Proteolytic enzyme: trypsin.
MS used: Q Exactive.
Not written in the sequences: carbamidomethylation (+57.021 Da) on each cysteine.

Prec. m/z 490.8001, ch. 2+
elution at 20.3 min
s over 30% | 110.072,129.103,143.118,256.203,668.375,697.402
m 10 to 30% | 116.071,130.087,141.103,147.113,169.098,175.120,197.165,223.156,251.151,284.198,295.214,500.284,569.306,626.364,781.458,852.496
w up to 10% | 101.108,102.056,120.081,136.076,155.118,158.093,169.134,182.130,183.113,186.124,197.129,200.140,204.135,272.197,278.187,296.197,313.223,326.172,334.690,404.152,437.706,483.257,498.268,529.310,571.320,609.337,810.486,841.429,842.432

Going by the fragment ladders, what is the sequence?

The 2+ precursor at m/z 490.8001 corresponds to a neutral mass of 979.586 Da.

y ladder from the C-terminus, baseline water + proton = 19.018:
y1 175.120: +156.102 = R
y 500.284: +325.164 = an unread stretch
y 571.320: +71.036 = A
y 668.375: +97.055 = P
y 781.458: +113.083 = L/I
y 852.496: +71.038 = A
How far from the last y ion to MH+? 128.10 = K

b-ion series, N-terminus onward, starting at 1.007 (a proton):
b2 200.140: +199.133 = possibly A + K (order not shown)
b3 313.223: +113.083 = L/I

Sequence with mass gaps: KALPA<gap 325.164>R. L stands for leucine or isoleucine, which have the same mass.

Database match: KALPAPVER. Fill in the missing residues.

PVE weighs 325.164, for the gap of 325.164.
Calculated mass 979.581 Da; observed 979.586 Da.

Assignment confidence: 99%
Peaks accounted for:
101.108 a1
102.056 immonium E
158.093 y1-NH3
175.120 y1
182.130 b2-H2O
183.113 b2-NH3
197.129 b4-NH3++
200.140 b2
295.214 b3-H2O
296.197 b3-NH3
313.223 b3
326.172 int(PVE)
334.690 y6++
483.257 y4-NH3
500.284 y4
571.320 y5
668.375 y6
781.458 y7
852.496 y8